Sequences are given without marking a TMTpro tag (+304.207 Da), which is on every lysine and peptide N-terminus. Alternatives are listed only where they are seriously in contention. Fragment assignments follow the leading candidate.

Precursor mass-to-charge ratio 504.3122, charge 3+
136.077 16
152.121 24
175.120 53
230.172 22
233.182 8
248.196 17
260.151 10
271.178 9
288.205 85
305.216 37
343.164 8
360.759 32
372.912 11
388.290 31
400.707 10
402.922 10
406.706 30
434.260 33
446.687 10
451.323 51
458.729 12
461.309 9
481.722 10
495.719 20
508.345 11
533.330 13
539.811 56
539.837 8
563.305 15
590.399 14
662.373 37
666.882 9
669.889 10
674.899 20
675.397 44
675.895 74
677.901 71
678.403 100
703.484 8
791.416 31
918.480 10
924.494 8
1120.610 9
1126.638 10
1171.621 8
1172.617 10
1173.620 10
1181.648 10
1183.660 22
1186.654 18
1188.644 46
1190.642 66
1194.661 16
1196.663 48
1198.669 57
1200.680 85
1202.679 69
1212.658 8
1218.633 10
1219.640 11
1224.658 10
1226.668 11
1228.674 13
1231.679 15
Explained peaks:
* 451.32 = y1
* 360.76 = y3^2
* 434.26 = b1
* 533.33 = b2
* 662.37 = b3
* 791.42 = b4
* 590.40 = y2-NH3
* 703.48 = y3-NH3
* 305.22 = whole tag
Match: EVEEIRK
Confidence: 0.65
Could also be: none of these (prob. 0.35)

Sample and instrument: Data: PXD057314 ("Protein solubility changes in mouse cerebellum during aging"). The sample comes from Mus musculus. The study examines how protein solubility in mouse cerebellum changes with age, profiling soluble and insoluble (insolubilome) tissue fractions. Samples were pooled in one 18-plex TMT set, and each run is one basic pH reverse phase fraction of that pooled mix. Recorded for this sample: run type: fraction series; material: cerebellum; fraction: 54. For digestion, trypsin was used. These are HCD spectra acquired on Orbitrap Exploris 480.